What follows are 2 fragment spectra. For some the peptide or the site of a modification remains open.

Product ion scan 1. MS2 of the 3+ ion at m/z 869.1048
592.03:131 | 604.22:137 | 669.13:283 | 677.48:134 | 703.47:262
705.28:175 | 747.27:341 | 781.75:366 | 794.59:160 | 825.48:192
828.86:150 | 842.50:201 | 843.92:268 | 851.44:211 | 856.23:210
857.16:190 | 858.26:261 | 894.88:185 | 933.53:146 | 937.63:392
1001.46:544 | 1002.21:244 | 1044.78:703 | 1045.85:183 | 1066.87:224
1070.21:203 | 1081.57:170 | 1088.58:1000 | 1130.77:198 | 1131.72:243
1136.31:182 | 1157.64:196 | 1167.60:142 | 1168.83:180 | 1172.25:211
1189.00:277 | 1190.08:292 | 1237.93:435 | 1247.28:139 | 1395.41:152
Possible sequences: {"LDNSSSGASVVAIDN(deam)KIEQAMDLVK": "25%", "LDN(deam)SSSGASVVAIDNKIEQAMDLVK": "10%", "another sequence or form": "65%"}
Localization is not certain.
Identified fragments for the leading candidate: 604.22 = b(6); 933.53 = y(8); 937.63 = y(17) 2+; 1001.46 = y(19) 2+ or b(20) 2+; 1044.78 = y(20) 2+; 1066.87 = b(21) 2+; 1088.58 = y(21) 2+ or b(12); 1157.64 = y(10)-NH3; 1189.00 = y(23) 2+

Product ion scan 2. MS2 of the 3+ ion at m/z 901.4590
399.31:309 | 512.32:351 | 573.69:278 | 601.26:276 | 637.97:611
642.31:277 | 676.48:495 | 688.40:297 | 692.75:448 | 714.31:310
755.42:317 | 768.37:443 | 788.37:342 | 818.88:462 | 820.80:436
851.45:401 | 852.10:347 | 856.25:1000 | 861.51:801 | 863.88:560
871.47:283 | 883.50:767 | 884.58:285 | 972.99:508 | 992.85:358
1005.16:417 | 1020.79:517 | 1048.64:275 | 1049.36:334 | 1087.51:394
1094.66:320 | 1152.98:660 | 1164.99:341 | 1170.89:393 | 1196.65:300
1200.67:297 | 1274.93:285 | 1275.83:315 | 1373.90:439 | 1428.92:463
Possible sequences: {"DAVLLVFAN(deam)KQDLPNAMNAAEITDK": "50%", "DAVLLVFANKQDLPN(deam)AMNAAEITDK": "20%", "DAVLLVFANKQ(deam)DLPNAMNAAEITDK": "15%"}
Localization is not certain.
Identified fragments for the leading candidate: 399.31 = b(4); 512.32 = b(5); 601.26 = b(11) 2+; 637.97 = y(12) 2+; 676.48 = y(6); 820.80 = b(15) 2+; 856.25 = b(16) 2+; 861.51 = y(8); 972.99 = y(18) 2+; 1152.98 = y(21) 2+; 1170.89 = b(22) 2+; 1200.67 = b(11); 1428.92 = b(13)

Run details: Origin (species): Homo sapiens. Conditions of this sample: material: cerebral cortex; time: prenatal. Protease used: trypsin. How were the spectra acquired? On LTQ Orbitrap Velos, using CID. Fragment m/z values are accurate only to about 0.5.